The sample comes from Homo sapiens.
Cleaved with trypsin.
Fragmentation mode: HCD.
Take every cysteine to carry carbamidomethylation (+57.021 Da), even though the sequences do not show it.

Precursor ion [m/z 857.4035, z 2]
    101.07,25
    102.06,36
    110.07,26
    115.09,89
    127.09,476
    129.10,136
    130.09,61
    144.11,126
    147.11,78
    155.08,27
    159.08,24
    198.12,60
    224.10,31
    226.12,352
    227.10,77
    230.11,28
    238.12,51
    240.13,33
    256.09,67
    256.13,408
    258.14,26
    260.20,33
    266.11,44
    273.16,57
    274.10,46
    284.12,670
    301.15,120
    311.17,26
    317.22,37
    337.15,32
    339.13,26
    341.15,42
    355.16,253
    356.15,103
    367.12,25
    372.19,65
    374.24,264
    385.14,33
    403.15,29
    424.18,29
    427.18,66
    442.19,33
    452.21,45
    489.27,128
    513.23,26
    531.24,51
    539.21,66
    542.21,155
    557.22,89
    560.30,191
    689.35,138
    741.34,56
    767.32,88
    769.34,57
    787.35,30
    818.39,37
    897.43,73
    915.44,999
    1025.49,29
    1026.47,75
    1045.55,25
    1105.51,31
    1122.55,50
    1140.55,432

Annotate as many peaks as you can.
| m/z | ion |
|---|---|
| 147.11 | y1 +K |
| 260.20 | y2 +L |
| 317.22 | y3 +G |
| 374.24 | y4 +G |
| 489.27 | y5 +D |
| 560.30 | y6 +A |
| 689.35 | y7 +E |
| 818.39 | y8 +E |
| 915.44 | y9 +P |
| 1140.55 | y11 +PQ |
| 301.15 | b2 +[Carbamyl]-KE |
| 372.19 | b3 +A |
| 513.23 | b9(2+) |
| 129.10 | y1-18 |
| 130.09 | y1-17 |
| 897.43 | y9-18 |
| 1025.49 | y10-18 |
| 1026.47 | y10-17 |
| 1122.55 | y11-18 |
| 284.12 | b2-17 |
| 355.16 | b3-17 |
| 442.19 | b4-17 |
| 557.22 | b5-17 |
| 144.11 | a1 |
| 273.16 | a2 |
| 159.08 | int(AS) |
| 198.12 | int(PQ-28) |
| 226.12 | int(PQ) |
| 227.10 | int(PE) |
| 256.09 | int(ASD-18) |
| 274.10 | int(ASD) |
| 341.15 | int(DPQ) |
| 356.15 | int(PEE) |
| 403.15 | int(EASD) |
| 427.18 | int(PEEA) |
| 452.21 | int(PQPE) |
| 542.21 | int(PEEAD) |
| 101.07 | immonium Q |
| 102.06 | immonium E |

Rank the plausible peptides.
[Carbamyl]-KEASDPQPEEADGGLK (0.99)

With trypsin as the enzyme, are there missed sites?
Missed cleavages: 1; C-terminal to K1.

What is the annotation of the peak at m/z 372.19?
m/z 372.19 is due to b3, that is, the first 3 residues (KEA), charge 1+.